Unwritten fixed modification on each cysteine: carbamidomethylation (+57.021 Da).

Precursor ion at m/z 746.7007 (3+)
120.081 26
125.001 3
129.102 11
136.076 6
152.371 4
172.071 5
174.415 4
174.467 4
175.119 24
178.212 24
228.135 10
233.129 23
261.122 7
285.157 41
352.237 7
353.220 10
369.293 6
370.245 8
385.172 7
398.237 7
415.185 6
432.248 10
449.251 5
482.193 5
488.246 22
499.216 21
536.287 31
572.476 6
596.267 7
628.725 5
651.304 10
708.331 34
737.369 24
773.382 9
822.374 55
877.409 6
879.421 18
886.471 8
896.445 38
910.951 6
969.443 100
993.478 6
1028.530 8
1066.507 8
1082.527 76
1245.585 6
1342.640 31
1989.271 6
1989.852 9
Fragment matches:
  175.12 y1
  536.29 y4
  651.30 y5
  708.33 y6
  822.37 y7
  969.44 y8
  1082.53 y9
  1245.59 y10
  1342.64 y11
  228.14 b2
  285.16 b3
  398.24 b4
  896.45 b9
  879.42 b9-NH3
  370.25 a4
  172.07 NG internal
  233.13 PY-CO internal
  261.12 PY internal
  385.17 PSEA internal
  488.25 NPYL internal
  499.22 PSEAN internal
  596.27 PSEANP internal
  120.08 immonium F
  136.08 immonium Y
Ranked matches:
* LNGLPSEANPYLFNGDFVDR (prob. 99%)
Error: +2.2 ppm
From protein: protein-serine/threonine phosphatase (LOC113504717, A0A7E5WQA3)
Protein positions: 247-266
Measured neutral mass: 2237.080 Da

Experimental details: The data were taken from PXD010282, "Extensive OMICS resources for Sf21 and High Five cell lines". The study covers Spodoptera frugiperda and Trichoplusia ni. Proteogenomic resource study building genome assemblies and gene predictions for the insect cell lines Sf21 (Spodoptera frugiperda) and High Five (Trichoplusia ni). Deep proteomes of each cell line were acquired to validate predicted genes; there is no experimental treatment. Digestion of the proteins employed trypsin. Multiply charged fragments may be listed at their singly charged m/z, since the data were charge-deconvoluted.